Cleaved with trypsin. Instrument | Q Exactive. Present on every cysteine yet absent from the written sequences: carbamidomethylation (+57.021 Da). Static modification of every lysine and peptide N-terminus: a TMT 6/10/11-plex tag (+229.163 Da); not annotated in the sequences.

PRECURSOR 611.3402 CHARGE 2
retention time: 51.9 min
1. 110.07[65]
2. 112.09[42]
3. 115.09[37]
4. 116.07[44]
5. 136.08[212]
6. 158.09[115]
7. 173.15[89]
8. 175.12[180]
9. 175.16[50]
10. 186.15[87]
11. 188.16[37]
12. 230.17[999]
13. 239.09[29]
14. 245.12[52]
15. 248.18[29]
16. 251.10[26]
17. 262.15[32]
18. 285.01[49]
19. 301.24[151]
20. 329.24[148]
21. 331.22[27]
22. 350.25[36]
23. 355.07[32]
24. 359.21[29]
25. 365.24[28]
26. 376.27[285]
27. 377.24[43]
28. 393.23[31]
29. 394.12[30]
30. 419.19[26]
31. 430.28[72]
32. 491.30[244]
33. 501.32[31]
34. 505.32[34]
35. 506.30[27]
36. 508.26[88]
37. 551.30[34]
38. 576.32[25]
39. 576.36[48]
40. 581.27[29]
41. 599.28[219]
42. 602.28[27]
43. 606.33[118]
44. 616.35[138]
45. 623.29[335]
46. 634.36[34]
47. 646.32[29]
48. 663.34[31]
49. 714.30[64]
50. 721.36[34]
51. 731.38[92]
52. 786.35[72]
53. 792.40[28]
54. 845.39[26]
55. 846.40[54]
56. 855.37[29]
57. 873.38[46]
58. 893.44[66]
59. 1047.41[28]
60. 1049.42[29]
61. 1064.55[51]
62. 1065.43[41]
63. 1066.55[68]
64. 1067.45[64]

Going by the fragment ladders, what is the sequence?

A precursor at m/z 611.3402 with charge 2+ means a neutral mass of 1220.666 Da.

Stepping through the y ions from the C-terminus, beginning from water plus a proton (19.018):
y1 376.27: +357.25 = K(+229.16)
y2 491.30: +115.03 = D
y3 606.33: +115.03 = a gap consistent with D
y4 721.36: +115.03 = a gap consistent with D
y5 792.40: +71.04 = A
y6 893.44: +101.04 = T
Step from the last y ion to MH+: 328.23 = V with the terminal +229.16

We read the b series from the N-terminus, starting from a proton (1.007):
b1 329.24: +328.23 = V with the terminal +229.16
b2 430.28: +101.04 = T
b3 501.32: +71.04 = A
b4 616.35: +115.03 = a gap consistent with D
b5 731.38: +115.03 = a gap consistent with D
b6 846.40: +115.02 = D
From the last b ion to the whole peptide (MH+, less water): 357.26 = K(+229.16)

Reading, N- to C-terminus: VTA<gap 115.03><gap 115.03>DK (unresolved stretches are given as masses).

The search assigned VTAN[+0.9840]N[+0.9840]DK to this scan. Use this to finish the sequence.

Gap 115.03 -> N[+0.9840] (115.027)
Gap 115.03 -> N[+0.9840] (115.027)
Total: 1220.665 Da calculated, 1220.666 Da from the precursor.

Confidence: near certain, 99%
Matched peaks: 376.27 = y1, 491.30 = y2, 606.33 = y3, 721.36 = y4, 792.40 = y5, 893.44 = y6, 329.24 = b1, 430.28 = b2, 501.32 = b3, 616.35 = b4, 731.38 = b5, 846.40 = b6, 301.24 = a1, 230.17 = intact tag